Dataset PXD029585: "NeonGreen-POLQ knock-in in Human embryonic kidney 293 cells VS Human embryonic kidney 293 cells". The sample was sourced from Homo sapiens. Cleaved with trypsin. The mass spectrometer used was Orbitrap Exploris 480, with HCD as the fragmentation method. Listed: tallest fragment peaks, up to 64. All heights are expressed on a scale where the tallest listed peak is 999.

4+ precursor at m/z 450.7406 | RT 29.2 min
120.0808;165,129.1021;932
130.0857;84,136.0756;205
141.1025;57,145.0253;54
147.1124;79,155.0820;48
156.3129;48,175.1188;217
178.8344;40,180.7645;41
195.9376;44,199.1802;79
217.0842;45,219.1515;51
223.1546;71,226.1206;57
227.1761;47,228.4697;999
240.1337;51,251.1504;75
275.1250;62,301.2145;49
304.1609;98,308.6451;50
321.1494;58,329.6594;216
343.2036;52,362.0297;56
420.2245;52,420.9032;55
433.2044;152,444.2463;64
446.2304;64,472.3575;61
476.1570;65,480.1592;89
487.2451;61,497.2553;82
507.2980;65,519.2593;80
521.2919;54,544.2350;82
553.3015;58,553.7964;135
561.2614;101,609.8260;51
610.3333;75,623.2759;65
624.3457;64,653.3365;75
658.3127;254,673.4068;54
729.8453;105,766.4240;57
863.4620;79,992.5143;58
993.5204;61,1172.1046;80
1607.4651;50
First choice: FKPNRTPSITPQEER
Probability correct: 90%
Formula: C78H126N24O25
Calculated mass: 1798.9326 Da
Mass error: +0.4 ppm
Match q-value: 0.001
Neutral mass: 1798.933 Da
Ions assigned: 120.08 -> imm. F; 175.12 -> y1; 304.16 -> y2; 321.15 -> y5-NH3++; 329.66 -> y5++; 433.20 -> y3; 446.23 -> parent-H2O++++; 521.29 -> b9++; 544.24 -> y4-NH3; 561.26 -> y4; 653.34 -> int. PNRTPS; 658.31 -> y5